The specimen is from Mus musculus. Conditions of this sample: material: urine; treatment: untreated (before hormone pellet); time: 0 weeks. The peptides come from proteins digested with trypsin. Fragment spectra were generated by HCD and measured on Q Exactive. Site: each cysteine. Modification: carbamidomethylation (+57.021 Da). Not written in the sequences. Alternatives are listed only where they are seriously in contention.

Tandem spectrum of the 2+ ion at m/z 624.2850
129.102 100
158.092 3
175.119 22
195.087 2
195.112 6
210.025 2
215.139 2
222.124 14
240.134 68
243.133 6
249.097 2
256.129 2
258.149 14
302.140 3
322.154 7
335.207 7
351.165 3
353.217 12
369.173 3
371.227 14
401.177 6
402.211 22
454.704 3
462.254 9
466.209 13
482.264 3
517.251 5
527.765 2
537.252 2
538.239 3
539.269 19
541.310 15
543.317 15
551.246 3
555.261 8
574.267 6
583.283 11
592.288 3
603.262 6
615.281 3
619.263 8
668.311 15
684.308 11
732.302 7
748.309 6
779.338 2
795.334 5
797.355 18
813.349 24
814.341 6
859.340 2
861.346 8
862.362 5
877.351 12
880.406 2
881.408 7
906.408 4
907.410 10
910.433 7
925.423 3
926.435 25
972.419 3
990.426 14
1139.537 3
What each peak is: 240.134 [b2-H2O+], 926.435 [b8+], 813.349 [y7-CH4SO+], 402.211 [y4-CH4SO+], 175.119 [y1+], 371.227 [b3+], 990.426 [y8+], 258.149 [b2+], 466.209 [y4+], 353.217 [b3-H2O+], 877.351 [y7+], 684.308 [y6-CH4SO+], 619.263 [y5+], 555.261 [y5-CH4SO+], 322.154 [y2+], 748.309 [y6+], 592.288 [precursor-CH4SO++], 615.281 [precursor-H2O++], 454.704 [b8-H2O++], 551.246 [y9-NH3++], 972.419 [y8-H2O+], 482.264 [b4-H2O+], 158.092 [y1-NH3+], 859.340 [y7-H2O+]
Possible peptides:
* EKIEEH(+15.99)GSM(+15.99)R | 70%
Observed mass: 1246.555 Da